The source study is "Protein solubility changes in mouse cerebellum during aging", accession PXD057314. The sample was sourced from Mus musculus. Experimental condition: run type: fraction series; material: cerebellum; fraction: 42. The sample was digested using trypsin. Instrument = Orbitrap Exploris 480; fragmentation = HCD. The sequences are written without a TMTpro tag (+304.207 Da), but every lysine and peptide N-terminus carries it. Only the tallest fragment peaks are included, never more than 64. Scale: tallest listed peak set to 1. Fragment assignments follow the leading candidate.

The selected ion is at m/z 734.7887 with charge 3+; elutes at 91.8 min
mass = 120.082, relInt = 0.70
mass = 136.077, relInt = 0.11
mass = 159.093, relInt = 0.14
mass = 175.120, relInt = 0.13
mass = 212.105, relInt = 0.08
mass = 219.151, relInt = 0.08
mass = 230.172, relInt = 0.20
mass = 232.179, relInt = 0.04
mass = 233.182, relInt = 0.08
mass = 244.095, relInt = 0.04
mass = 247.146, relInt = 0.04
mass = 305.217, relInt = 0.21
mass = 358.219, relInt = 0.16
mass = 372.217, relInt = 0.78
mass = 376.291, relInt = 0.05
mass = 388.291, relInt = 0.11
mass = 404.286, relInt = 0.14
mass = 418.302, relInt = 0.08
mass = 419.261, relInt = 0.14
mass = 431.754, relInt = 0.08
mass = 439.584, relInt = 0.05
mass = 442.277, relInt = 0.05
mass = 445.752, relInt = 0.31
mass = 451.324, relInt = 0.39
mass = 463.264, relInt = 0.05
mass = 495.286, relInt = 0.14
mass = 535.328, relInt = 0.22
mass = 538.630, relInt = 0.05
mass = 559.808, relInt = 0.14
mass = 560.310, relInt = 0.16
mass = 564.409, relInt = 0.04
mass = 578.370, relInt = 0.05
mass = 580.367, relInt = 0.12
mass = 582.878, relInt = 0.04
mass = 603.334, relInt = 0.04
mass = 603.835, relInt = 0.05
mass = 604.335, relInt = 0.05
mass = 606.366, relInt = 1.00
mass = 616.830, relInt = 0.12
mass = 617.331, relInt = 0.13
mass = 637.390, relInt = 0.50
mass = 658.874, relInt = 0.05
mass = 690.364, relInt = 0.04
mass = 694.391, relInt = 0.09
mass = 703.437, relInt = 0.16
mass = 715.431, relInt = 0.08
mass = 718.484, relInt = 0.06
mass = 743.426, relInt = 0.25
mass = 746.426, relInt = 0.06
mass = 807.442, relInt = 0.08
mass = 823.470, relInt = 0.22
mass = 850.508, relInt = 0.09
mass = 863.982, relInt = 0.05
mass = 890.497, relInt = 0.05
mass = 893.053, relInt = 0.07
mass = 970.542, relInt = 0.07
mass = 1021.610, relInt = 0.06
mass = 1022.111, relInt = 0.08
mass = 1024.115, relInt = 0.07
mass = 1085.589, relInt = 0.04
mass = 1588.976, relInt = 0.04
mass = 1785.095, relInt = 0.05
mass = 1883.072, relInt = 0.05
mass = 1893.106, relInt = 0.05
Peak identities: whole tag (305.22), b1 (419.26), y1 (451.32), y2 (564.41), y4 (718.48), b4 (746.43)
Candidates:
1. NPVMILNELRPGLK | good, 90%
Mods: only the fixed ones
Formula: C87[13C]14H174N22[15N]4O25S
Mass error: +10.3 ppm
Bonds covered: 5 of 13
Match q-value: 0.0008
Protein's organism: Mus musculus
Neutral mass: 2201.344 Da